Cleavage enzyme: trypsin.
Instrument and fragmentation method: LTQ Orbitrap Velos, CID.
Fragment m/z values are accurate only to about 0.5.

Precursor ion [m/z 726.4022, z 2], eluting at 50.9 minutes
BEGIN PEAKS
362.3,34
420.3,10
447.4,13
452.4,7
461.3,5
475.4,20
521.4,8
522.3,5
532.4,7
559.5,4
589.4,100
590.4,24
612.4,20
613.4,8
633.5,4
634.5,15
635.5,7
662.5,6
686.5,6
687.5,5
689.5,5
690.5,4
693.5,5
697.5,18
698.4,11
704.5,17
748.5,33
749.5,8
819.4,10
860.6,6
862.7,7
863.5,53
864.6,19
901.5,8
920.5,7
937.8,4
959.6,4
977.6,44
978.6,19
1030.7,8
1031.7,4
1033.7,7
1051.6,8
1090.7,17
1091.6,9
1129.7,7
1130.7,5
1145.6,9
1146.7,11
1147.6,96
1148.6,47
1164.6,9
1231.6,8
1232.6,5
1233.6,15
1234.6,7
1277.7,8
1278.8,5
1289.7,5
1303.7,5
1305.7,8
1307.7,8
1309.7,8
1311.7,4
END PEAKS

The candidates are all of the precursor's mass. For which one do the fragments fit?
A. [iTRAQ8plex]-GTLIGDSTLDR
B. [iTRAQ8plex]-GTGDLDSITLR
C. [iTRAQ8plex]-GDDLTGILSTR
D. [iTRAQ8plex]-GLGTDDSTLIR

D

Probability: 0.99
Fragment annotation: 589.4 -> y5, 863.5 -> b6, 977.6 -> y9, 362.3 -> b1, 748.5 -> b5, 590.4 -> y5 isotope, 475.4 -> b2, 864.6 -> b6 isotope, 978.6 -> y9 isotope, 704.5 -> y6, 1090.7 -> y10, 447.4 -> a2, 1146.7 -> b9-H2O, 819.4 -> y7, 1164.6 -> b9, 1091.6 -> y10 isotope, 1277.7 -> b10, 749.5 -> b5 isotope, 1051.6 -> b8, 920.5 -> y8, 1033.7 -> b8-H2O, 532.4 -> b3, 686.5 -> y6-H2O, 1278.8 -> b10 isotope, 633.5 -> b4, 959.6 -> y9-H2O